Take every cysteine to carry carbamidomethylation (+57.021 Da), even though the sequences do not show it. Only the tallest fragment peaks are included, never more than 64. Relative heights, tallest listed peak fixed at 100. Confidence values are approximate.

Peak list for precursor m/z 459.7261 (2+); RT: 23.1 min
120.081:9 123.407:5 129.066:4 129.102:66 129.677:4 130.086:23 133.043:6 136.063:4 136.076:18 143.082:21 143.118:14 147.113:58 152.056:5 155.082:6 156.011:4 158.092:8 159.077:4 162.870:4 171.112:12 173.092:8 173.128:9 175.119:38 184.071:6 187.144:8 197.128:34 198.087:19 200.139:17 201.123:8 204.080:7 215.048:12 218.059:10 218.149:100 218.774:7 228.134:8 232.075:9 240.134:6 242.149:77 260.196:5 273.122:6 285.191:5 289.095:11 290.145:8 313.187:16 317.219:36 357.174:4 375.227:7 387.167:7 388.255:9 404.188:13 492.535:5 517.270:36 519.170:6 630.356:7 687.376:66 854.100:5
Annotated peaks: 133.043 = C(cam) immonium | 158.092 = y1-NH3 | 175.119 = y1 | 204.080 = a2 | 232.075 = b2 | 273.122 = y2-NH3 | 289.095 = b3 | 290.145 = y2 | 404.188 = y3 | 517.270 = y4 | 630.356 = y5 | 687.376 = y6
Possible peptides:
- ACGILNDR: 0.99
Mods: only the fixed ones; Chemical formula: C36H63N13O13S; Intensity explained: 23%; Cleavages seen: 6 of 7; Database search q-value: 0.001; Protein: GPN-loop GTPase 3 (PROFUN_06227, A0A2P6MZ27); Location: 220-227; Taxon: Planoprotostelium fungivorum; Neutral mass: 917.438 Da

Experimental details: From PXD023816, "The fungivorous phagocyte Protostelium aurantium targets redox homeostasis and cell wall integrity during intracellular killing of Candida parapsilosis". Species listed for the study: Lodderomyces parapsilosis and Planoprotostelium fungivorum. Experimental condition: material: amoeba trophozoite cytoplasmic granules; medium: 2 mM phosphate buffer with Candida parapsilosis as food; extract: 2% acetic acid extract of membrane pellet, 10 kDa concentrated. Cleavage enzyme: trypsin. Spectra from Q Exactive HF.